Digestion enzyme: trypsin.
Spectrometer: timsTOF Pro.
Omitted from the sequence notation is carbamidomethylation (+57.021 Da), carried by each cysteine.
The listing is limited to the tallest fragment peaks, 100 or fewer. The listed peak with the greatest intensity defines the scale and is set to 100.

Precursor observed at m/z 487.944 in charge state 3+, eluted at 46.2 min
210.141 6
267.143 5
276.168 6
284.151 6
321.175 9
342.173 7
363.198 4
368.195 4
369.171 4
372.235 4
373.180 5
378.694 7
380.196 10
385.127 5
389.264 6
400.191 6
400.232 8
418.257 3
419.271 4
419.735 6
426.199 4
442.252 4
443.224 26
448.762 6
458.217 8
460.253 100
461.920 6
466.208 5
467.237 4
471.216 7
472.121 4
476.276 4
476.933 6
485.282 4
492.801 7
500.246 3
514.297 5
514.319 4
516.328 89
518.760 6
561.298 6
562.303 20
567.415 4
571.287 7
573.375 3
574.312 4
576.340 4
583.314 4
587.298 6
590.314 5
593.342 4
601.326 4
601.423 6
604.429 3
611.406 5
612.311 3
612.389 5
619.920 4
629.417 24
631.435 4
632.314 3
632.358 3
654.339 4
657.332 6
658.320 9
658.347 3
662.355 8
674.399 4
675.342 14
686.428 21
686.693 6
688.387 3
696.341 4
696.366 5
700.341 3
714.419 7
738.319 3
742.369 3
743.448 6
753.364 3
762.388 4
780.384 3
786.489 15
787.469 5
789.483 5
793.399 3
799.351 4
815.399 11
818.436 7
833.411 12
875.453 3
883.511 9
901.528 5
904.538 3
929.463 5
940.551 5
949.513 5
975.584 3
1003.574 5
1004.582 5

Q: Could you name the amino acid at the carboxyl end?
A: R, that is, arginine.

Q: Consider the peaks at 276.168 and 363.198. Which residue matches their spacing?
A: The interval measures 87.030 and matches serine (S), residue mass 87.032.

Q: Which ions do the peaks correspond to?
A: 276.168: y2; 363.198: y3; 389.264: a3; 400.232: b3-NH3; 443.224: y4-NH3; 460.253: y4; 516.328: b4; 561.298: y5; 611.406: b5-H2O; 612.389: b5-NH3; 629.417: b5; 657.332: y6-H2O; 658.320: y6-NH3; 675.342: y6; 686.428: b6; 787.469: b7; 815.399: y8-H2O; 833.411: y8; 883.511: b8-H2O; 901.528: b8; 929.463: y9-NH3

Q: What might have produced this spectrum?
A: RFLVIGTNTPSTR
Estimated confidence: 99%
Other possibilities: nothing close

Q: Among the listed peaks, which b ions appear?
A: b4, b5, b6, b7 and b8.

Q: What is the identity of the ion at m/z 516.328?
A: It is b4 at m/z 516.328: the first 4 residues (RFLV), charge 1+.